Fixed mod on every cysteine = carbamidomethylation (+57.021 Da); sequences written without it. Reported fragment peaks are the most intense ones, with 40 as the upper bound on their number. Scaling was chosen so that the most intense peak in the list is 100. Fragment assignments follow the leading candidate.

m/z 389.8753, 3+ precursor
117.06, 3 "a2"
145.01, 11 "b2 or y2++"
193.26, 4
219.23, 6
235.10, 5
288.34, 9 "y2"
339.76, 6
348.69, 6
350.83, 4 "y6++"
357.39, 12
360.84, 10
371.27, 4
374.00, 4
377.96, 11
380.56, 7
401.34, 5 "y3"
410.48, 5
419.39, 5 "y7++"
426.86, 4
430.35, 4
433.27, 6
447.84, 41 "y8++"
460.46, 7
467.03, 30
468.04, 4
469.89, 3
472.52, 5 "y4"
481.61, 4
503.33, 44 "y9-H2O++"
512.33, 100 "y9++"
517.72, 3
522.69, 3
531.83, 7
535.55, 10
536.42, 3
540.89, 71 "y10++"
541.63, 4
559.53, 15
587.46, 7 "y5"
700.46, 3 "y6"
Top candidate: SGEGHLDALLR - 99%
PTMs: none
Molecular formula: C49H82N16O17
Explained intensity: 62%
Cleavages seen: 9 of 10
Taxon: Oryza sativa
Measured neutral mass: 1166.604 Da
Stretches of unproven order: L10-R11

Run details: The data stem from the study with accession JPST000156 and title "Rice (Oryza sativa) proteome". The material is from Oryza sativa. Shotgun proteogenomics of undifferentiated cultured rice cells to build a proteome database that maps peptides to the rice genome and finds novel gene features. Tryptic digests were analysed unfractionated or after strong cation exchange or isoelectric focusing fractionation. Conditions of this sample: material: undifferentiated cultured cells; extract: tryptic digest. Proteins were digested with trypsin. Acquired on LTQ Orbitrap. Fragment tolerance: 0.5 m/z.